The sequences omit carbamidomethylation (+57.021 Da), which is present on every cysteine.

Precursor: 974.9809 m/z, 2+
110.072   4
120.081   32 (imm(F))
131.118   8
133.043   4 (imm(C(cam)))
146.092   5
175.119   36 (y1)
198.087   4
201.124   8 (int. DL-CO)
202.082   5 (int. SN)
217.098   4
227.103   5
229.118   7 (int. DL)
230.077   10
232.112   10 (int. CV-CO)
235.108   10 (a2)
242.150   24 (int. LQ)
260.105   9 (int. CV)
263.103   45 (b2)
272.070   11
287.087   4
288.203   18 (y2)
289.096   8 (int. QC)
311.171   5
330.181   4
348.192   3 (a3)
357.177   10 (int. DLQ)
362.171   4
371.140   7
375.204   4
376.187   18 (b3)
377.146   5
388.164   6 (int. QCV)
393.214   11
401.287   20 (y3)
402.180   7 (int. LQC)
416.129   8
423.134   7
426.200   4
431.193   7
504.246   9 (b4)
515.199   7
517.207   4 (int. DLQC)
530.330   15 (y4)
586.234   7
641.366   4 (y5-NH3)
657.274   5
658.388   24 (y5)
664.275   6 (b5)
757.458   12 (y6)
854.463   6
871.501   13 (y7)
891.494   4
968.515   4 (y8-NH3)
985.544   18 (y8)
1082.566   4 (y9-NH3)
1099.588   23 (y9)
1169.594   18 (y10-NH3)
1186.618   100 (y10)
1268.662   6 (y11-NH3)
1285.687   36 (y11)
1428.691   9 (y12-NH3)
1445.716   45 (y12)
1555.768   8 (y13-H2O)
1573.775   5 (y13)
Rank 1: FDLQCVSNNNVQELLR
Certainty: 99%
Modifications: only the fixed ones; Elemental formula: C82H133N25O28S; Theoretical neutral mass: 1947.9473 Da; Bonds covered: 14 of 15; Measured neutral mass: 1947.947 Da; Order not shown by the fragments: F1-D2

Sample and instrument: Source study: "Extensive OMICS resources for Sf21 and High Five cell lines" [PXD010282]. Organisms in this study: Spodoptera frugiperda and Trichoplusia ni. Sample details: strain: Sf21; material: cells; extract: tryptic peptides, high pH reversed-phase prefractionated; method: MaxQuant Andromeda peak list, HCD FTMS. The digest was prepared with trypsin. The software merged each recognised isotope cluster into one peak at charge 1.